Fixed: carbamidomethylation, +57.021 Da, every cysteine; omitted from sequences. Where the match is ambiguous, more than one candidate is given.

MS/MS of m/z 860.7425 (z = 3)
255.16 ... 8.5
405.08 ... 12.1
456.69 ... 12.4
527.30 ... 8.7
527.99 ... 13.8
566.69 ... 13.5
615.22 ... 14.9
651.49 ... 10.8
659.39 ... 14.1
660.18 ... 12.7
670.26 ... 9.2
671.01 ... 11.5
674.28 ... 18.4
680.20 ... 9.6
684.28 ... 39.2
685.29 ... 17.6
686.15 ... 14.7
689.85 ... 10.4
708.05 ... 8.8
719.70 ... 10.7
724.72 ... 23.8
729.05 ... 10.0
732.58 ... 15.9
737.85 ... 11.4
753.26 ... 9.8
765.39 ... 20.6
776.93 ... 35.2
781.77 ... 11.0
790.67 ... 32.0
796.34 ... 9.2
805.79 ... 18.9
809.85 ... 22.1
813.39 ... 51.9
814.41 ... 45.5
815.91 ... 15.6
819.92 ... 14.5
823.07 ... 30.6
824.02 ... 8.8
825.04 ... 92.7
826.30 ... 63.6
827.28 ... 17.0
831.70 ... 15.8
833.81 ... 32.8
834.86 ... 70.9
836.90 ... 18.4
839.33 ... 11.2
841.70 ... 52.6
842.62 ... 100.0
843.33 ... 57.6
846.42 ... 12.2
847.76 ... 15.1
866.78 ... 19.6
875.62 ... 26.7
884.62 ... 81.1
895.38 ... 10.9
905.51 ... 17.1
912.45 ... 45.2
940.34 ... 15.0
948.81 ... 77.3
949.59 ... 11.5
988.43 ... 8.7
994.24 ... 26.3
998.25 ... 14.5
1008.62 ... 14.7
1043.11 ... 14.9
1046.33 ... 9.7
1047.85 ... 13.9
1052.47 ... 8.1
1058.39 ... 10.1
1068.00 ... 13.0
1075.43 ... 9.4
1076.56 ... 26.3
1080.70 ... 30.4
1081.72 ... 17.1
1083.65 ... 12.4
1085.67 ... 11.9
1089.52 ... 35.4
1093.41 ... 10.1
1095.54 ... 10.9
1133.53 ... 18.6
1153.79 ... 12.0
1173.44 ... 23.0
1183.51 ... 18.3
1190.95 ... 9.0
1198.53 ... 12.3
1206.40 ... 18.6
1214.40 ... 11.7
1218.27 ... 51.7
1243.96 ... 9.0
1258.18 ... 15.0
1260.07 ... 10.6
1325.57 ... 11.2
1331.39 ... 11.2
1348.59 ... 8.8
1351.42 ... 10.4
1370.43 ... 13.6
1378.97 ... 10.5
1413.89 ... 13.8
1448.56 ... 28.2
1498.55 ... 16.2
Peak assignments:
684.28 y6
813.39 y7 +E
912.45 y8 +V
1075.43 y9 +Y
847.76 y15++
1190.95 y21++
527.30 b5
659.39 b12++
1448.56 b13 +M
724.72 b13++
753.26 b14++ +G
834.86 b15++ +Y
884.62 b16++ +V
948.81 b17++ +E
1089.52 b20++ +PLA
1153.79 b21++ +Q
796.34 y7-NH3
1080.70 b20-H2O++
685.29 y6 M+1
Top candidate: KAPTETEETSENMGYVEPLAQQK
Assignment confidence: 0.99
Mods: none | Elemental formula: C109H174N28O42S | Calculated mass: 2579.2061 Da | Mass error: -0.2 ppm | Share of listed intensity explained: 27% | Cleavages seen: 11 of 22

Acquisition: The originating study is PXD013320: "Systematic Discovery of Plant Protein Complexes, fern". This sample is of Ceratopteris richardii origin. Recorded for this sample: run type: fraction series; material: frond extract; extract: native extract, size exclusion chromatography. Enzyme used for proteolysis: trypsin. The data come from Orbitrap Fusion. Fragment m/z values are accurate only to about 0.5.